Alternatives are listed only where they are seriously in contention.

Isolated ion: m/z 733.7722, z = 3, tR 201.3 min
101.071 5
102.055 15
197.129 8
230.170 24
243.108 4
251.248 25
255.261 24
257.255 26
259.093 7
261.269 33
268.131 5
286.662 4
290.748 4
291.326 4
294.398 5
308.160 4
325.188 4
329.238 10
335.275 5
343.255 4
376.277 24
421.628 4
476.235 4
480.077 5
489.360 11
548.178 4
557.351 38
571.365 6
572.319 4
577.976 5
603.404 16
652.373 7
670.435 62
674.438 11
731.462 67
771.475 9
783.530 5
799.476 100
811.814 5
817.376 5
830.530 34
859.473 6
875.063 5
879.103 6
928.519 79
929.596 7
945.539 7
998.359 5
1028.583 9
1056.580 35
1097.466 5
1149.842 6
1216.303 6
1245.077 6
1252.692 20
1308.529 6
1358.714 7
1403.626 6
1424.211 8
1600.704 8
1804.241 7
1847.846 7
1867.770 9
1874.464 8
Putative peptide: [TMT6plex]-VIDLEEQLTVVGANIK[TMT6plex]
ID confidence: 0.99
PTMs: a TMT 6/10/11-plex tag on the N-terminus and a TMT 6/10/11-plex tag on K16 | Formula: C93[13C]8H173N21[15N]2O30 | Theoretical neutral mass: 2198.2928 Da | Precursor mass error: +0.9 ppm | Intensity explained: 63% | Bond coverage: 13 of 15 | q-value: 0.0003 | Measured neutral mass: 2198.295 Da | Order not fixed by the main ion series: I2-D3, L8-T9
Labelled peaks: 376.277 = y1, 489.360 = y2, 603.404 = y3, 674.438 = y4, 731.462 = y5, 830.530 = y6, 929.596 = y7, 329.238 = b1, 557.351 = b3, 670.435 = b4, 799.476 = b5, 928.519 = b6, 1056.580 = b7, 1252.692 = b9-18, 1028.583 = a7, 243.108 = int. GAN, 259.093 = int. EE, 101.071 = imm Q, 102.055 = imm E, 230.170 = cleaved tag

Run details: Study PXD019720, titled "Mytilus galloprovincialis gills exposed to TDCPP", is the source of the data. The sample comes from Mytilus galloprovincialis. Conditions of this sample: run type: fraction series; material: gills; mixed conditions: control, solvent control (acetone) and TDCPP 10 µg/L at 7 and 28 days; extract: high pH reversed-phase peptide fraction; fraction: fraction 5. The proteins had been digested by trypsin. The peptides were measured on LTQ Orbitrap Elite.